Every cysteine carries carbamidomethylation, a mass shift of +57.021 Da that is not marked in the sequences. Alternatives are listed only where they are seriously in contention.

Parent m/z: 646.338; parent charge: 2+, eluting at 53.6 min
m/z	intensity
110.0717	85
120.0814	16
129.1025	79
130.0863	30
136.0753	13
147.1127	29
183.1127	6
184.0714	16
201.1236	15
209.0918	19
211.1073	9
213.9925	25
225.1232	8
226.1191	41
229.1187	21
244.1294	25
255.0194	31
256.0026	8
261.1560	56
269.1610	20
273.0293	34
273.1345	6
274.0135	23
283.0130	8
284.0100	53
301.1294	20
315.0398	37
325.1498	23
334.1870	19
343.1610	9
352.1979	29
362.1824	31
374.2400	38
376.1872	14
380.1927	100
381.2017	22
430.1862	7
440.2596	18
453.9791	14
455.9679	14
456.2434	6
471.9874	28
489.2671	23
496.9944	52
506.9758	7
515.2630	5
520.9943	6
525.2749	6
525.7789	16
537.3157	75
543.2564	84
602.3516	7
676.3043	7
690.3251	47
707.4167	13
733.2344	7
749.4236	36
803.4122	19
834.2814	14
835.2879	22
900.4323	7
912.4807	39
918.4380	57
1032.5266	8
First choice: [Acetyl]-VTHYFIDLNK
Probability correct: 99%
Other possibilities: n/a
Calculated monoisotopic mass: 1290.6608 Da; Intensity explained: 58%; Bonds covered: 8 of 9; Protein match: Phytanoyl-CoA hydroxylase-interacting protein (PHYHIP, Q92561); Residues: 34-43; Residues the ladder does not order: V1-T2
Fragment matches:
147.1127 y(1)
261.1560 y(2)
374.2400 y(3)
489.2671 y(4)
602.3516 y(5)
749.4236 y(6)
912.4807 y(7)
525.2749 y(8)++
380.1927 b(3)
543.2564 b(4)
690.3251 b(5)
803.4122 b(6)
918.4380 b(7)
129.1025 y(1)-H2O
130.0863 y(1)-NH3
244.1294 y(2)-NH3
225.1232 b(2)-H2O
362.1824 b(3)-H2O
900.4323 b(7)-H2O
352.1979 a(3)
515.2630 a(4)
201.1236 internal ID-CO
229.1187 internal ID
273.1345 internal HY-CO
301.1294 internal HY
343.1610 internal DLN
376.1872 internal FID
456.2434 internal IDLN
110.0717 immonium H
120.0814 immonium F
136.0753 immonium Y

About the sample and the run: The sample was taken from Homo sapiens. Protease: trypsin. Fragmentation was carried out by HCD.